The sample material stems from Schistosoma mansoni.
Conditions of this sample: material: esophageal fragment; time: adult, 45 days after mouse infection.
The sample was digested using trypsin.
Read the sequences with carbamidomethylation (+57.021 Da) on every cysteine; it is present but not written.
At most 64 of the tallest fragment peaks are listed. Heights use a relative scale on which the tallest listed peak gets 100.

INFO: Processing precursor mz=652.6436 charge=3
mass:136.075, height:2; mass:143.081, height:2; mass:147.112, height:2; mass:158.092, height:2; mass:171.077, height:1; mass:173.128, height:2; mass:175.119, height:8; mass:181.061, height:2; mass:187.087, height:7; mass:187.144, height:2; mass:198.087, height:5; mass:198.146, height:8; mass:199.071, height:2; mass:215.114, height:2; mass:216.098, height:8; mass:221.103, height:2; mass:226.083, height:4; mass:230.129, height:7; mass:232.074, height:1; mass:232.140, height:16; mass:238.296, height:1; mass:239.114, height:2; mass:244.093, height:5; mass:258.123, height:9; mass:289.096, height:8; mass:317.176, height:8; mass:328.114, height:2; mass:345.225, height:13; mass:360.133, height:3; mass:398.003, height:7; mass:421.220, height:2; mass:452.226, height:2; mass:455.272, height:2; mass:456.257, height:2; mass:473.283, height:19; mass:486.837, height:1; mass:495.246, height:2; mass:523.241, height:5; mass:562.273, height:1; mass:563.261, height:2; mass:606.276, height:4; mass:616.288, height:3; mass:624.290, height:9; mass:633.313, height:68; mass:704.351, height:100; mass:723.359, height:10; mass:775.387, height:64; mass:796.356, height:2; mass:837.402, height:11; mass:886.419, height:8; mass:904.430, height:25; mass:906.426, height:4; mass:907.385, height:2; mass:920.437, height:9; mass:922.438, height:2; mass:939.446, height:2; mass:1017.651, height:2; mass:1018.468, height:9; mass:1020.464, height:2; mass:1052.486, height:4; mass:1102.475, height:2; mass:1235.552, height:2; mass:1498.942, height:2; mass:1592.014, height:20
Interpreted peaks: int. AA = 143.081 | y1-NH3+ = 158.092 | y1+ = 175.119 | int. NT-H2O = 198.087 | y2-NH3+ = 215.114 | int. NT = 216.098 | int. HT-H2O = 221.103 | int. NE-H2O = 226.083 | a2+ = 230.129 | int. AC = 232.074 | y2+ = 232.140 | int. HT = 239.114 | int. NE = 244.093 | b2+ = 258.123 | int. CQ = 289.096 | y3+ = 345.225 | int. ACQ = 360.133 | int. HTVN = 452.226 | y4-H2O+ = 455.272 | y4-NH3+ = 456.257 | y4+ = 473.283 | a4+ = 495.246 | b4+ = 523.241 | b5-H2O+ = 606.276 | y5-NH3+ = 616.288 | b5+ = 624.290 | y5+ = 633.313 | y6+ = 704.351 | b6+ = 723.359 | y7+ = 775.387 | b7+ = 837.402 | y8-H2O+ = 886.419 | y8+ = 904.430 | b8-H2O+ = 920.437 | y9+ = 1018.468 | b9+ = 1052.486 | b11-NH3+ = 1235.552
Matches:
1. AWQHTVNTNEAACQIGR | firm, 99%
Modifications: only the fixed ones
Precursor mass error: +1.1 ppm
Bonds covered: 14 of 16
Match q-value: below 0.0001
Precursor neutral mass: 1954.909 Da